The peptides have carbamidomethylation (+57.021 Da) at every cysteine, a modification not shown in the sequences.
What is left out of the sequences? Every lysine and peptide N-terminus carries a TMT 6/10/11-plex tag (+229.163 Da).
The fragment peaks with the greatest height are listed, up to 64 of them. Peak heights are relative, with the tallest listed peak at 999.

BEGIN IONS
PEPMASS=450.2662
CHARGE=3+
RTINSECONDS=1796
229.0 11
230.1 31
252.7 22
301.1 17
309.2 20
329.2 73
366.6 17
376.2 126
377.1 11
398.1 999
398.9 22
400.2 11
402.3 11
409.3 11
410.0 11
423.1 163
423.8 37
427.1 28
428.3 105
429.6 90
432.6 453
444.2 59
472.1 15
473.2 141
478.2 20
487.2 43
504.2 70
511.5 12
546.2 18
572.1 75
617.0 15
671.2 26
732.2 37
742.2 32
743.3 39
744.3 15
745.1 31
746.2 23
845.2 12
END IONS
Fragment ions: y1 +K at 376.2, y2 +Q at 504.2, y2(2+) at 252.7, b6(2+) at 423.1, b2-H2O at 427.1, b2-NH3 at 428.3, b7-H2O(2+) at 478.2, y1 isotope at 377.1
ID: NTTADLQK (confident)
Modified residues: only the fixed ones | Bond coverage: 2 of 7 | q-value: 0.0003 | Protein match: Hepatoma-derived growth factor-related protein 3 (Hdgfl3, Q9JMG7) | Residues: 190-197 | Species: Mus musculus | Order taken from the database: N1-L6

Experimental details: The sample comes from Mus musculus. Proteolysis was carried out with trypsin. Fragmentation = CID. Fragment masses are of low resolution, good to about 0.5 m/z.